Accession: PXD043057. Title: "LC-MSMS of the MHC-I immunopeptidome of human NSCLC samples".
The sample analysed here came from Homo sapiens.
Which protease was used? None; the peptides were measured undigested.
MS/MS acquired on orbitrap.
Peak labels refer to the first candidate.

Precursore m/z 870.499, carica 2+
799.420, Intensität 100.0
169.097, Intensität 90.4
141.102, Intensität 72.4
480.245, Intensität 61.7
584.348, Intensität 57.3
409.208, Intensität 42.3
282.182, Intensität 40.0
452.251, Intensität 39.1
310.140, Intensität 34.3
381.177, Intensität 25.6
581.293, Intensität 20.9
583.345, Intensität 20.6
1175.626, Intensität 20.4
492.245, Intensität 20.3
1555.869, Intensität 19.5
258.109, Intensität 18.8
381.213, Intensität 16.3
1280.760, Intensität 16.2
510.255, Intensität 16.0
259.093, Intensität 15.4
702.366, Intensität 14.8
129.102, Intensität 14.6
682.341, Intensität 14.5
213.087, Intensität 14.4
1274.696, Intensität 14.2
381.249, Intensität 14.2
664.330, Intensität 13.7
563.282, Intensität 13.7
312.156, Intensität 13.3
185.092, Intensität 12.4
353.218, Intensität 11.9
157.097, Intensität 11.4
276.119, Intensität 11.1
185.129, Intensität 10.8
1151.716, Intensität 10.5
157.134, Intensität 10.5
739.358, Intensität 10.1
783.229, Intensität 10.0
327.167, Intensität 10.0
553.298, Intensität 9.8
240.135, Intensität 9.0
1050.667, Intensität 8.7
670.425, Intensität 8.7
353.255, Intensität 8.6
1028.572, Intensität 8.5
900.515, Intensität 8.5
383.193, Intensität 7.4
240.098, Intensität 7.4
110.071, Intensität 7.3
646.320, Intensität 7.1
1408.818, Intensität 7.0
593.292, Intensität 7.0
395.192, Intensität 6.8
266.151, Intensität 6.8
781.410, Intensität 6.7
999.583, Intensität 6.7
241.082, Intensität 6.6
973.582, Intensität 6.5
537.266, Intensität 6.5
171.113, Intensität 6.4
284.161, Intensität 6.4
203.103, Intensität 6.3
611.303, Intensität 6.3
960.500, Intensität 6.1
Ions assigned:
| m/z | ion |
|---|---|
| 276.119 | y2 +QE |
| 960.500 | y8 |
| 1175.626 | y10 +SK |
| 1274.696 | y11 +V |
| 1555.869 | y14 +PAL |
| 185.129 | b2 +IA |
| 282.182 | b3 +P |
| 353.218 | b4 +A |
| 258.109 | y2-H2O |
| 259.093 | y2-NH3 |
| 157.134 | a2 |
Ranked matches:
1. IAPALVSKKLNVTEQE - 0.90
PTMs: none | Cleavages seen: 7 of 15 | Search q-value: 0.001 | Source protein: Alpha-enolase (ENO1, P06733) | Residues: 73-88 | Species: Homo sapiens